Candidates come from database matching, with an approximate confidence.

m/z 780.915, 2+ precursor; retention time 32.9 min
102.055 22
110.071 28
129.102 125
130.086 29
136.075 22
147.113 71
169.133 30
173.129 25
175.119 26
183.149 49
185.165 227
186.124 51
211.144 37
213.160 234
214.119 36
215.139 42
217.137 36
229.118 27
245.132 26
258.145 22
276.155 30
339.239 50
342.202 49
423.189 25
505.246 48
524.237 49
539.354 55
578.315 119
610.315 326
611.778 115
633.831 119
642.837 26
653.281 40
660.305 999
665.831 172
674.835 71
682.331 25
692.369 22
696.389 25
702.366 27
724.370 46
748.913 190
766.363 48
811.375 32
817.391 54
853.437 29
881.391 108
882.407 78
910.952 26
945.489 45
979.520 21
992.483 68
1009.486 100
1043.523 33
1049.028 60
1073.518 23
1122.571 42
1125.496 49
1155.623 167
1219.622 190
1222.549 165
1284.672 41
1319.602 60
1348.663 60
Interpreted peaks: 147.113: y1 +K, 276.155: y2 +E, 423.189: y3 +M[Oxidation], 524.237: y4 +T, 653.281: y5 +E, 766.363: y6 +I, 881.391: y7 +D, 1009.486: y8 +K, 505.246: y8++, 1122.571: y9 +L, 1219.622: y10 +P, 610.315: y10++, 1348.663: y11 +E, 674.835: y11++, 724.370: y12++ +V, 213.160: b2 +IV, 342.202: b3 +E, 129.102: y1-H2O, 130.086: y1-NH3, 258.145: y2-H2O, 702.366: y6-CH4SO, 817.391: y7-CH4SO, 945.489: y8-CH4SO, 1155.623: y10-CH4SO, 578.315: y10-CH4SO++, 1284.672: y11-CH4SO, 642.837: y11-CH4SO++, 665.831: y11-H2O++, 692.369: y12-CH4SO++, 185.165: a2, 748.913: prec-CH4SO++, 339.239: internal PLK, 696.389: internal PLKDIE, 102.055: immonium E
Call: IVEPLKDIETM[Oxidation]EK (prob. 99%)
Modifications: oxidation on M11; Elemental formula: C68H117N15O24S; Intensity explained: 55%; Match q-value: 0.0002; Source protein: Titin (TTN, Q8WZ42)
Probable co-eluting peptide: ELPPDQAEYC[Carbamidomethyl]IAR [z=2] - 175.119: y1, 682.331: y5, 811.375: y6, 882.407: y7, 1125.496: y9, 1222.549: y10, 1319.602: y11

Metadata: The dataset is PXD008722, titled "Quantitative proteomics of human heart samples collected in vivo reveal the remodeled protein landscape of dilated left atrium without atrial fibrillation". Sample: Homo sapiens. Proteins were digested with trypsin. Instrument and fragmentation method: Q Exactive, HCD.